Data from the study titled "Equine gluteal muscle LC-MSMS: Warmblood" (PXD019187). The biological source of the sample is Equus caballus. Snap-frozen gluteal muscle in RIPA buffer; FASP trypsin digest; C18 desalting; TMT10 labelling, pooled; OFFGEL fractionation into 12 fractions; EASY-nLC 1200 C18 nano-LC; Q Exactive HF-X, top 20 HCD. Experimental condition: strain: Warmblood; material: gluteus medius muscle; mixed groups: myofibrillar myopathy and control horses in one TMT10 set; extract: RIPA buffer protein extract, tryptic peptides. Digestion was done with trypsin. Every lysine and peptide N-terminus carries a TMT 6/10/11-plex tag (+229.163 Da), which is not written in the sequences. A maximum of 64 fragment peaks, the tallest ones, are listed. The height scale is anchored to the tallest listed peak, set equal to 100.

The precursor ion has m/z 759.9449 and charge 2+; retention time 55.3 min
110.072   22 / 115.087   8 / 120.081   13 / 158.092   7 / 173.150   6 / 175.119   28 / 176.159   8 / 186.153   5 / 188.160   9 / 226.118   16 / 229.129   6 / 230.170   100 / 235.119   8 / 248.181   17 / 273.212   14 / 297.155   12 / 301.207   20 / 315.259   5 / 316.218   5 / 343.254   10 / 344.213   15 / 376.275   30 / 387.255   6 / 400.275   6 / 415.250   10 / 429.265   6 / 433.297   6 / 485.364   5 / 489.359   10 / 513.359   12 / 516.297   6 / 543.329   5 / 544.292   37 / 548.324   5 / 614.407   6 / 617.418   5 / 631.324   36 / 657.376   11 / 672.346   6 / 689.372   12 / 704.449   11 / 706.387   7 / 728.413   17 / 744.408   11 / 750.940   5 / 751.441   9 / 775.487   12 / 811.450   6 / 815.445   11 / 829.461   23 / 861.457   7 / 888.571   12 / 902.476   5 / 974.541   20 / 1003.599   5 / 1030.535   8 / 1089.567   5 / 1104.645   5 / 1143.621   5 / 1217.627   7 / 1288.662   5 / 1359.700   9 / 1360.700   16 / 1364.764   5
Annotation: 376.28 y1 +K; 489.36 y2 +I; 617.42 y3 +Q; 704.45 y4 +S; 775.49 y5 +A; 888.57 y6 +I; 1003.60 y7 +D; 1104.65 y8 +T; 344.21 b1 +N; 415.25 b2 +A; 516.30 b3 +T; 631.32 b4 +D; 744.41 b5 +I; 815.45 b6 +A; 902.48 b7 +S; 1030.54 b8 +Q; 1143.62 b9 +I; 316.22 a1; 387.26 a2; 750.94 parent-H2O^2; 751.44 parent-NH3^2; 230.17 whole tag
Hits:
#1 NATDIASQIK - secure
Modified residues: only the fixed ones | Theoretical neutral mass: 1517.8819 Da | Precursor mass error: -4.4 ppm | Source protein: Nebulin (NEB, F6U1P4) | Location: 7251-7260 | Taxon: Equus caballus | Neutral mass: 1517.875 Da
Likely interfering peptide: AQDLATPQAFAR [z=2] - 175.12 y1; 429.27 b2; 544.29 b3; 657.38 b4; 689.37 y6; 728.41 b5; 829.46 b6; 861.46 y8; 974.54 y9; 1089.57 y10; 1217.63 y11